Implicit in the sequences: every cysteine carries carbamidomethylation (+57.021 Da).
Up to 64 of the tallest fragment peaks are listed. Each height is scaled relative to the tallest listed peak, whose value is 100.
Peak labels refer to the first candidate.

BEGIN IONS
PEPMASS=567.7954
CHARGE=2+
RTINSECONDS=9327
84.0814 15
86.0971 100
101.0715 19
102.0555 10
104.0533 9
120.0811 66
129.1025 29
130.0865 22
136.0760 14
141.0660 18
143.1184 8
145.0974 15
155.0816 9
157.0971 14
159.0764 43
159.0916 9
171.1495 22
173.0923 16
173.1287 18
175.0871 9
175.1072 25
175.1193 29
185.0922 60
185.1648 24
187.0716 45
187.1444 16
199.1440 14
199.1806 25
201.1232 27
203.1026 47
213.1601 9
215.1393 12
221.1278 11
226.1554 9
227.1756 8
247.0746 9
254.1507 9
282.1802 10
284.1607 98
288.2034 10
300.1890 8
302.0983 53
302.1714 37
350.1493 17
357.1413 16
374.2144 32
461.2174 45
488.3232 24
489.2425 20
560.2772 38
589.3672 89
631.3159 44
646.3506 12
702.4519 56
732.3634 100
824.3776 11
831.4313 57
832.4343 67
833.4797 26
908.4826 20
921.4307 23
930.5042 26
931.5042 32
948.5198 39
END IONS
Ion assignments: 86.0971 is immonium L/I, 102.0555 is immonium E, 104.0533 is immonium M, 159.0764 is a2, 175.1193 is y1, 187.0716 is b2, 284.1607 is internal TTV-H2O, 288.2034 is y2, 302.0983 is b3, 302.1714 is internal TTV, 488.3232 is y4, 589.3672 is y5, 702.4519 is y6, 930.5042 is y8-H2O, 948.5198 is y8
Sequence: GEDMLTTVLR
Confidence in the match: almost certain, 99%
Modified residues: none; Formula: C47H83N13O17S; Calculated mass: 1133.5751 Da; Error: +1.0 ppm; Explained intensity: 36%; Observed mass: 1133.576 Da; Cleavage: one end was not made by the enzyme; Residues the ladder does not order: G1-E2, T7-V8

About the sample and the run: Proteins extracted in 2% SDC with sonication, reduced, alkylated and digested twice with trypsin, desalted on C18 tips; label-free reverse-phase nanoLC (180 min gradient) on a Q Exactive Plus, positive mode, top-10 HCD. The sample: organism: Synechococcus; treatment: cyanophage infection. Digestion enzyme: trypsin. The fragmentation method was HCD.